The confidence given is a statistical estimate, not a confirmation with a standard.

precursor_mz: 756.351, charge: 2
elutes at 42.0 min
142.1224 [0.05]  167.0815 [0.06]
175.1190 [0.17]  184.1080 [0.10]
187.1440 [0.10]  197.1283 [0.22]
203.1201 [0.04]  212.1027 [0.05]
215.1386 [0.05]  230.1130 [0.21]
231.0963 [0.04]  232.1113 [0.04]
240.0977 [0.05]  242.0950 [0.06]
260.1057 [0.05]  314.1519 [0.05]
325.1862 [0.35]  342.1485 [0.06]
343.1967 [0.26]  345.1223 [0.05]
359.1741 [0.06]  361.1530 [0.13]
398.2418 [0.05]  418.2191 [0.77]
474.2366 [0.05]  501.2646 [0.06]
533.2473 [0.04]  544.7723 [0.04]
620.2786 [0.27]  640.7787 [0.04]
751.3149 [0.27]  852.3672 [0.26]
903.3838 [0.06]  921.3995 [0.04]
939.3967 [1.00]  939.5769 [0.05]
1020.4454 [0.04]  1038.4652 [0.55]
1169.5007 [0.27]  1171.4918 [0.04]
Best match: LTQMVSTMSDGWR 99%
Chemical formula: C63H102N18O21S2 | Calculated monoisotopic mass: 1510.6908 Da | Explained intensity: 85% | Bond coverage: 10 of 12 | Protein's organism: Homo sapiens | Residues whose order the peaks leave open: L1-T2, G11-W12
Peak labels:
ion	m/z
y1	175.1190
y3	418.2191
y4	533.2473
y5	620.2786
y6	751.3149
y7	852.3672
y8	939.3967
y9	1038.4652
y10	1169.5007
b2	215.1386
b3	343.1967
b4	474.2366
y9-H2O	1020.4454
y11-NH3++	640.7787
b2-H2O	197.1283
b3-H2O	325.1862
a2	187.1440
internal TQ-H2O	212.1027
internal TQ	230.1130
internal QM-CO	232.1113
internal QM	260.1057
internal QMV	359.1741
internal TQM	361.1530

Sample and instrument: The biological source of the sample is Homo sapiens. Fragmentation was carried out by HCD.